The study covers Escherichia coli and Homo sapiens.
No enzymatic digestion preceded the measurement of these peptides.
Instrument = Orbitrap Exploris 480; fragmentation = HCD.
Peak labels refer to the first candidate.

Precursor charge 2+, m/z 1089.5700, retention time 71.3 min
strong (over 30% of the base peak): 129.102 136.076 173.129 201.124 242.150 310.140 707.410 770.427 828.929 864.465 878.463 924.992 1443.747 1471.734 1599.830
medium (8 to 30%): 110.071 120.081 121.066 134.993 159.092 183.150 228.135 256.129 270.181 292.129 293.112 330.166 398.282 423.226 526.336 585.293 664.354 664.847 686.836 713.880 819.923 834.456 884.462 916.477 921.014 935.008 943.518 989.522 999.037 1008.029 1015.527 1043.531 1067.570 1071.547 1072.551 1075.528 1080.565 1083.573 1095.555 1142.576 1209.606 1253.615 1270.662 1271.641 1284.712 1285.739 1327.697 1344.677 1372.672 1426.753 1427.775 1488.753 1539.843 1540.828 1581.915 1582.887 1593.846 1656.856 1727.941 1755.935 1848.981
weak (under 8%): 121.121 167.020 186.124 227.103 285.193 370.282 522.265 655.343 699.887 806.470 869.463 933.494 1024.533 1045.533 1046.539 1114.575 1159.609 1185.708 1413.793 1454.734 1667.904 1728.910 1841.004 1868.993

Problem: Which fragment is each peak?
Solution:
310.140: y2 +QY
423.226: y3 +I
707.410: y6 +KGV
806.470: y7 +V
1083.573: y9 +NY
1593.846: y13
1848.981: y16 +PGT
924.992: y16^2
989.522: y17^2 +E
201.124: b2 +SL
330.166: b3 +E
585.293: b6 +PGT
1024.533: b9 +PRW
1095.555: b10 +A
1209.606: b11 +N
1372.672: b12 +Y
686.836: b12^2
1471.734: b13 +V
1599.830: b14 +K
1656.856: b15 +G
828.929: b15^2
1755.935: b16 +V
878.463: b16^2
1868.993: b17 +I
935.008: b17^2
999.037: b18^2 +Q
292.129: y2-H2O
293.112: y2-NH3
916.477: y16-NH3^2
819.923: b15-H2O^2
869.463: b16-H2O^2
173.129: a2
1067.570: a10
1344.677: a12
1443.747: a13
1841.004: a17
1080.565: prec-H2O^2
186.124: internal KG
227.103: internal EP
242.150: internal IQ
256.129: internal PGT
270.181: internal GVI
285.193: internal VKG
136.076: immonium Y
159.092: immonium W

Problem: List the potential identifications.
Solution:
  SLEPGTPRWANYVKGVIQY [firm, 99%]

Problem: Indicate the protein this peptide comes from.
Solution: Galactokinase (GALK1, P51570, Homo sapiens), residues 98 to 116.

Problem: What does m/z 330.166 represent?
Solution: It is b3 at m/z 330.166: the first 3 residues (SLE), charge 1+.

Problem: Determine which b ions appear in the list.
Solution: b2, b3, b6, b9, b10, b11, b12, b13, b14, b15, b16, b17 and b18.

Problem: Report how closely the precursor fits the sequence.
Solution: The calculated m/z comes out at 1089.5707, for an error of -0.7 ppm.